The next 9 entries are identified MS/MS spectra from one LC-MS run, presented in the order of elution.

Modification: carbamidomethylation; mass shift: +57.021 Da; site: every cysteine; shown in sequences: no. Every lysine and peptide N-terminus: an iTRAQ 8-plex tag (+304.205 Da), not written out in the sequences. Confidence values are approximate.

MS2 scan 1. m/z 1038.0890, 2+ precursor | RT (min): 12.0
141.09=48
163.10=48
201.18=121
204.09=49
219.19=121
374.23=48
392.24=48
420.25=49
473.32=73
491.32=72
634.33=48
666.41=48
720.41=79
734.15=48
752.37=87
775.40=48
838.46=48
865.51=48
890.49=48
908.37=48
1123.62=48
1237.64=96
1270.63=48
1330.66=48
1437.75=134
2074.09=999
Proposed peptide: SVFTVNEEEREK [0.90]
Modified residues: only the fixed ones
Precursor error: +23.0 ppm
Bond coverage: 5 of 11
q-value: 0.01
Peak labels: 392.24 b(1); 491.32 b(2); 865.51 y(4); 1237.64 y(7); 1437.75 y(9)

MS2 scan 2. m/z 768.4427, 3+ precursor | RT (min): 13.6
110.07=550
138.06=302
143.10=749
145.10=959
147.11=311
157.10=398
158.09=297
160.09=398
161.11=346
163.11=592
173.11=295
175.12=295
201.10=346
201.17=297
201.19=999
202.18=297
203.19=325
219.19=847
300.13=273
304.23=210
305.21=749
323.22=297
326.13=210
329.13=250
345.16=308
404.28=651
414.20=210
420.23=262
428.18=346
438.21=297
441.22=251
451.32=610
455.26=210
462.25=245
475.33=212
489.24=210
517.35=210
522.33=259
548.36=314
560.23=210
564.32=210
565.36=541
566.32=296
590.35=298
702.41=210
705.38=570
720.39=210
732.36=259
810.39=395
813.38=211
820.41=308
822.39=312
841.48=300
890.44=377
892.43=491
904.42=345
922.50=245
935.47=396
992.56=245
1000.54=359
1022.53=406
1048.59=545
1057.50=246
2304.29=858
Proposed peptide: VLKDDTTLEDNK [0.90]
Modified residues: only the fixed ones
Precursor error: -3.7 ppm
Bond coverage: 7 of 11
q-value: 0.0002
Peak labels: 305.21 tag ion; 404.28 b(1); 451.32 y(1); 475.33 b(3) 2+; 517.35 b(2); 565.36 y(2); 590.35 b(5) 2+; 922.50 y(5)

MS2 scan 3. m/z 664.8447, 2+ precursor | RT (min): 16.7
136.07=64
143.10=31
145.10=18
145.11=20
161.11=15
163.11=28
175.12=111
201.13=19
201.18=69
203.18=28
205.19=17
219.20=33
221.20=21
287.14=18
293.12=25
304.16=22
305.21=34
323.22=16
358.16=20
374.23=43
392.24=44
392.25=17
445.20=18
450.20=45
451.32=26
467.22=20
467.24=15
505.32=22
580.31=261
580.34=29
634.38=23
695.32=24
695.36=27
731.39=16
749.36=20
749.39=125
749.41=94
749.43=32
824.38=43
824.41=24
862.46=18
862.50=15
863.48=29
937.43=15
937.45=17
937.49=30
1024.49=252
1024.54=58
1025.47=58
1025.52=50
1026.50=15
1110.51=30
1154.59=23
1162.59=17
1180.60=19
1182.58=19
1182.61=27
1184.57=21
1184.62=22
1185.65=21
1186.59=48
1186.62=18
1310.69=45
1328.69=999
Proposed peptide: SIEDIYER [0.99]
Modified residues: only the fixed ones
Precursor error: -13.4 ppm
Bond coverage: 7 of 7
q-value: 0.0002
Peak labels: 136.07 Y immonium; 175.12 y(1); 287.14 y(2)-NH3; 304.16 y(2); 305.21 tag ion; 358.16 int IED; 392.24 b(1); 450.20 y(3)-NH3; 467.22 y(3); 505.32 b(2); 580.31 y(4); 634.38 b(3); 695.32 y(5); 731.39 b(4)-H2O; 749.41 b(4); 824.38 y(6); 862.50 b(5); 937.45 y(7); 1154.59 b(7); 1328.69 precursor

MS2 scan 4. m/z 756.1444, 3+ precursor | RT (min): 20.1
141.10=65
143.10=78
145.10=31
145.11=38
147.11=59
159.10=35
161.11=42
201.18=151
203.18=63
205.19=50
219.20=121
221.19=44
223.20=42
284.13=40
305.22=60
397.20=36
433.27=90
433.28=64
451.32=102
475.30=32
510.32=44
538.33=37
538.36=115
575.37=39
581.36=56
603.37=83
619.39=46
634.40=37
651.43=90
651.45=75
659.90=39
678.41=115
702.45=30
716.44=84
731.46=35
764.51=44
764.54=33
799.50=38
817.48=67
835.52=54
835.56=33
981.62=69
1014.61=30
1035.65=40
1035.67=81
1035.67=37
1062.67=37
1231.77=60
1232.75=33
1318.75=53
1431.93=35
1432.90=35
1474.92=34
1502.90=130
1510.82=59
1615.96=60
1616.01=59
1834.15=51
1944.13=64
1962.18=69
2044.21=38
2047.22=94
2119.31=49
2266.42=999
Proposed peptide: QGLKPGELAIISK [0.99]
Modified residues: only the fixed ones
Precursor error: -3.3 ppm
Bond coverage: 9 of 12
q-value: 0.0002
Peak labels: 397.20 int PGEL; 433.27 b(1); 451.32 y(1); 538.36 y(2); 603.37 b(3); 634.40 y(3)-NH3; 651.43 y(3); 659.90 b(7) 2+; 716.44 b(8) 2+; 764.51 y(4); 799.50 b(10)-H2O 2+; 835.56 y(5); 1035.67 b(4); 1231.77 y(9); 1474.92 a(9); 1502.90 b(9); 1616.01 b(10); 1834.15 y(12); 2266.42 precursor

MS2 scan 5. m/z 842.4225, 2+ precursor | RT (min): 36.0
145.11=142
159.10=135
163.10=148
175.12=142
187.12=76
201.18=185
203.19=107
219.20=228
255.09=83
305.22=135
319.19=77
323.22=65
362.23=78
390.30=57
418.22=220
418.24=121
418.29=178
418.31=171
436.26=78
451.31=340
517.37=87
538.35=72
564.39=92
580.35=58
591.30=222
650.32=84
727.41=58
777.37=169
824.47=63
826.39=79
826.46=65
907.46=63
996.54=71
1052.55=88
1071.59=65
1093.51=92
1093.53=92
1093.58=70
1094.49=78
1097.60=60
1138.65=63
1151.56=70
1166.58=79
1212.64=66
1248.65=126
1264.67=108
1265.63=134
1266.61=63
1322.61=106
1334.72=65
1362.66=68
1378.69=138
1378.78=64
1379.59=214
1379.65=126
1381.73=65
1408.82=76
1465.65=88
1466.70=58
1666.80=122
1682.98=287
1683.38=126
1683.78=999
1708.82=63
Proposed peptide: GNDWFQVDGWR [0.90]
Modified residues: only the fixed ones
Precursor error: +11.7 ppm
Bond coverage: 6 of 10
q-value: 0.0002
Peak labels: 175.12 y(1); 418.22 y(3); 591.30 b(3); 907.46 y(7); 1093.53 y(8); 1151.56 b(7); 1266.61 b(8); 1322.61 y(10)

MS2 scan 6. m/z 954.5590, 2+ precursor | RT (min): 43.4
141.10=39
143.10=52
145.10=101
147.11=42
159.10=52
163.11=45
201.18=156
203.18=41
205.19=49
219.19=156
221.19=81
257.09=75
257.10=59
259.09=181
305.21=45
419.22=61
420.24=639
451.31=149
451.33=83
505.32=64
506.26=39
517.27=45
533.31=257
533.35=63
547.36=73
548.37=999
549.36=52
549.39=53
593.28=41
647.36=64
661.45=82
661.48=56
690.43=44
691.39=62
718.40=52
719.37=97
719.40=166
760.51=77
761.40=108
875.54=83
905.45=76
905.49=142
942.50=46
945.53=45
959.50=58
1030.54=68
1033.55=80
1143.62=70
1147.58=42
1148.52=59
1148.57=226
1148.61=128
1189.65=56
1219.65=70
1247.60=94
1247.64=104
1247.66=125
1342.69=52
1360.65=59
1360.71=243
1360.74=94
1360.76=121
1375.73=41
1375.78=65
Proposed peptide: DIWWQDVIPK [0.99]
Modified residues: only the fixed ones
Precursor error: +14.0 ppm
Bond coverage: 9 of 9
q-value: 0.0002
Peak labels: 305.21 tag ion; 420.24 b(1); 451.31 y(1); 505.32 a(2); 548.37 y(2); 661.45 y(3); 719.40 b(3); 760.51 y(4); 875.54 y(5); 905.49 b(4); 945.53 precursor-H2O 2+; 1033.55 b(5); 1148.57 b(6); 1247.64 b(7); 1342.69 b(8)-H2O; 1360.71 b(8); 1375.78 y(8)

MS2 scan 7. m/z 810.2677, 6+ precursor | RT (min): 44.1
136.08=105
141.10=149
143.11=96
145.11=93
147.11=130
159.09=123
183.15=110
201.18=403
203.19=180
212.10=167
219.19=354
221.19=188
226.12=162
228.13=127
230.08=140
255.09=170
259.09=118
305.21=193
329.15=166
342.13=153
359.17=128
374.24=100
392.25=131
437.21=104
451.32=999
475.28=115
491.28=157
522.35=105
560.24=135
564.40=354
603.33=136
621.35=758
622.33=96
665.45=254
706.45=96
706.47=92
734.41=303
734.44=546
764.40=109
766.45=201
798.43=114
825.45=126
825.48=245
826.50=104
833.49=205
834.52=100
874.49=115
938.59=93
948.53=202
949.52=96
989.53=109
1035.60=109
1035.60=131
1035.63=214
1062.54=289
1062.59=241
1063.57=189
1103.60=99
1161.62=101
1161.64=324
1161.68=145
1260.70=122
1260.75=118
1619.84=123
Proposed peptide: STQIVDNVVQGSQASVENIDDKTPQPNFNSPLCTLK [0.90]
Modified residues: only the fixed ones
Precursor error: +4.0 ppm
Bond coverage: 13 of 35
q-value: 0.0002
Peak labels: 212.10 int PN; 226.12 int PQ; 228.13 int VQ; 230.08 int DN; 359.17 int PNF; 392.25 b(1); 451.32 y(1); 475.28 b(2)-H2O; 564.40 y(2); 603.33 b(3)-H2O; 621.35 b(3); 665.45 y(3); 734.44 b(4); 825.48 y(4); 833.49 b(5); 948.53 b(6); 1035.63 y(6); 1062.59 b(7); 1161.64 b(8); 1260.70 b(9)

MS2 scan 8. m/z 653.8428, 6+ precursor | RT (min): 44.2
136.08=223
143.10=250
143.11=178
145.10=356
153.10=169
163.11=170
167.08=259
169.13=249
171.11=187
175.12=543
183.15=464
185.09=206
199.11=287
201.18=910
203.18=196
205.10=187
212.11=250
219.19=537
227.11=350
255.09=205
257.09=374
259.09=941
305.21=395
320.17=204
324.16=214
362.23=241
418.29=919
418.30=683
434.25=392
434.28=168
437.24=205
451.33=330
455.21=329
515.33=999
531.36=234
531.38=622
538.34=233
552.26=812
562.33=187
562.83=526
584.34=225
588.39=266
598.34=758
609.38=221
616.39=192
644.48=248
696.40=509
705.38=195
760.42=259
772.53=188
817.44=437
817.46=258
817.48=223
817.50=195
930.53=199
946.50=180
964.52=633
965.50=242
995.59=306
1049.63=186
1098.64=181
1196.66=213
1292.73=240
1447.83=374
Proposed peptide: EKEEAPVGFTPPELDPNTPSPIFGGSTGGLLR [0.90]
Modified residues: only the fixed ones
Precursor error: -13.8 ppm
Bond coverage: 12 of 31
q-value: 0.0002
Peak labels: 175.12 y(1); 305.21 tag ion; 434.25 b(1); 455.21 int PELD; 515.33 y(5); 552.26 int PPELD; 562.83 b(4) 2+; 598.34 b(5) 2+; 616.39 y(6); 696.40 b(7) 2+; 760.42 y(8); 817.44 y(9); 946.50 y(10)-H2O; 964.52 y(10); 995.59 b(3); 1292.73 b(6)

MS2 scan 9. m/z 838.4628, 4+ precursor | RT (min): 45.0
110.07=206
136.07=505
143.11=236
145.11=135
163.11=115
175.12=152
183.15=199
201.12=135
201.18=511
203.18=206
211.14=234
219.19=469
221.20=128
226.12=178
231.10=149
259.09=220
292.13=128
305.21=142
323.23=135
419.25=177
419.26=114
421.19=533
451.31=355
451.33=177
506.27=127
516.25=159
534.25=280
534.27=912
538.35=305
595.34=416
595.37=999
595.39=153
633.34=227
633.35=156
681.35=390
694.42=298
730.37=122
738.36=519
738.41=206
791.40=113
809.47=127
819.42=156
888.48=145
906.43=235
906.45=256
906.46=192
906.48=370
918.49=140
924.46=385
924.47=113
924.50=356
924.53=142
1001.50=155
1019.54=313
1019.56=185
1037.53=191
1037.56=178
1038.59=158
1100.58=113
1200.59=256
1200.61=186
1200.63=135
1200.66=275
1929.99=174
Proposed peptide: NDFGVSIYPLVPGHEIVGEVTEVGSK [0.90]
Modified residues: only the fixed ones
Precursor error: +6.0 ppm
Bond coverage: 13 of 25
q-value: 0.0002
Peak labels: 110.07 H immonium; 136.07 Y immonium; 419.25 b(1); 451.31 y(1); 506.27 a(2); 534.27 b(2); 538.35 y(2); 595.37 y(3); 633.34 int PGHEIV; 681.35 b(3); 694.42 y(4); 738.36 b(4); 819.42 b(5)-H2O; 906.46 b(6)-H2O; 924.47 b(6); 924.53 y(6); 1019.54 b(7)-H2O; 1037.56 b(7); 1200.61 b(8); 1929.99 b(15)

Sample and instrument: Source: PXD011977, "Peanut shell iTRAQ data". The sample analysed here came from Arachis hypogaea. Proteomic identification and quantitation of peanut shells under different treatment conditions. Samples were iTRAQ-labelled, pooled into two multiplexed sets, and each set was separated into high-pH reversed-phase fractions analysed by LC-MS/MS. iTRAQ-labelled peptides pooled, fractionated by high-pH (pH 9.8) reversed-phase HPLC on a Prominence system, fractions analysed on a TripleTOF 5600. Experimental condition: run type: fraction series; material: shell; extract: high-pH reversed-phase peptide fraction; itraq channels: mixed treatment conditions. Proteins were cut into peptides with trypsin. Mass spectrometer: TripleTOF 5600.